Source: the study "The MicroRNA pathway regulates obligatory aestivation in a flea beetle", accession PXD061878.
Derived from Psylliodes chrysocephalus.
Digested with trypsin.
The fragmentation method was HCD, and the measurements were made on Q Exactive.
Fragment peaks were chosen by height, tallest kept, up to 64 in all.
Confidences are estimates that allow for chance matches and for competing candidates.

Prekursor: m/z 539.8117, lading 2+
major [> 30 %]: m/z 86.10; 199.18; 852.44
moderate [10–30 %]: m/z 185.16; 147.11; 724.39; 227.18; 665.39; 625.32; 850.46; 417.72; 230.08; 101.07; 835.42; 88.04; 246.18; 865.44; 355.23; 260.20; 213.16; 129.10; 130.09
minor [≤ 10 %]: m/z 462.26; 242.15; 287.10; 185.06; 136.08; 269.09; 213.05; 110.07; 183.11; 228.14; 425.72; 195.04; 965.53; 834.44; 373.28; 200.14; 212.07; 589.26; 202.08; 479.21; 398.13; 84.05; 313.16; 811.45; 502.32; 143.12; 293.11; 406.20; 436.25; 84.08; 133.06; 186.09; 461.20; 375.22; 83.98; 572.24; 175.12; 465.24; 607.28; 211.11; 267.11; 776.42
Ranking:
1. IIQVYSEVK: 0.99
Calculated mass: 1077.6070 Da
Share of listed intensity explained: 65%
Bonds covered: 8 of 8
Source protein: ATP synthase subunit b (PSYICH_LOCUS5346, A0A9P0CQM4)
Stretches of unproven order: none
Peak identities: y1 147.11, y2 246.18, y3 375.22, y4 462.26, y5 625.32, y5²⁺ 313.16, y6 724.39, y7 852.44, y8 965.53, b2 227.18, b3 355.23, y1-H2O 129.10, y1-NH3 130.09, y7-H2O 834.44, y7-NH3 835.42, y7-H2O²⁺ 417.72, a2 199.18, int. QV-CO 200.14, int. QV 228.14, int. IQ 242.15, int. VYSE 479.21, immonium E-H2O 84.05, immonium K-NH3 84.08, immonium L/I 86.10, immonium Q 101.07, immonium Y 136.08
Probable co-eluting peptide: DNGQYEIIK [z=2] - b2 230.08, y2 260.20, b3 287.10, y3 373.28, y4 502.32, y5 665.39, y7 850.46